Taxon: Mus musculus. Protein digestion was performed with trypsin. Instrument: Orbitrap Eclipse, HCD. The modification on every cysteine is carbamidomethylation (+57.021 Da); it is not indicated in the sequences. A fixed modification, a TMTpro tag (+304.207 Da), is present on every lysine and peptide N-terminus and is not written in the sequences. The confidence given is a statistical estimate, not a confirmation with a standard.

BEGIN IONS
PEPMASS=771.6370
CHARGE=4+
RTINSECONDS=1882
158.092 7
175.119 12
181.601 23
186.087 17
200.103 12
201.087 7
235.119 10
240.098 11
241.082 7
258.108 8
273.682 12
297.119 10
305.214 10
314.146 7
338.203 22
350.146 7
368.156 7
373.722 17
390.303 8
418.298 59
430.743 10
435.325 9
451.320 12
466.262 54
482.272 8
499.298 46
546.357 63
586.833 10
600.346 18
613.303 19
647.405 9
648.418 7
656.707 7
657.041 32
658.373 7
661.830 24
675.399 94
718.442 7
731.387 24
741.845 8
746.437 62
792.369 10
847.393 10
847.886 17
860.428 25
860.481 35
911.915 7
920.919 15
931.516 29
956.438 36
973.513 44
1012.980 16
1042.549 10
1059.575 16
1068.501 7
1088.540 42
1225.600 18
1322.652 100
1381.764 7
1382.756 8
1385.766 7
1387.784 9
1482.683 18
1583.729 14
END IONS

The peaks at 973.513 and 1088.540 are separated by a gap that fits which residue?
A difference of 115.027 is observed; it matches aspartate (D), residue mass 115.027.

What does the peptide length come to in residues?
Its length is 24 residues.

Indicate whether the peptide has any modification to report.
None to report.

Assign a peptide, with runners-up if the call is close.
LQEANAQLAEQTCPHDLEMTPVQR - very high

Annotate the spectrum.
158.09  y1-NH3+
175.12  y1+
186.09  int. AN
200.10  int. AQ
201.09  int. EA
235.12  int. PH
240.10  int. QE-H2O
258.11  int. QE
305.21  intact tag
314.15  int. NAQ
350.15  int. PHD
390.30  a1+
418.30  b1+
482.27  y4-NH3+
499.30  y4+
546.36  b2+
600.35  y5+
613.30  y10++
647.41  a3+
658.37  b3-NH3+
661.83  y11++
675.40  b3+
718.44  a4+
731.39  y6+
741.85  y12++
746.44  b4+
792.37  y13++
847.39  y14-H2O++
847.89  y14-NH3++
860.43  y7+
860.48  b5+
911.92  y15-H2O++
920.92  y15++
931.52  b6+
956.44  y16++
973.51  y8+
1012.98  y17++
1042.55  b7-NH3+
1059.58  b7+
1068.50  y18-NH3++
1088.54  y9+
1225.60  y10+
1322.65  y11+
1482.68  y12+
1583.73  y13+

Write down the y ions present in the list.
y1, y4, y5, y6, y7, y8, y9, y10, y11, y12, y13, y15, y16 and y17.

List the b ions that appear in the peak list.
b1, b2, b3, b4, b5, b6 and b7.

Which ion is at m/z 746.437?
Ion b4+ is the peak at m/z 746.437: the first 4 residues (LQEA), charge 1+.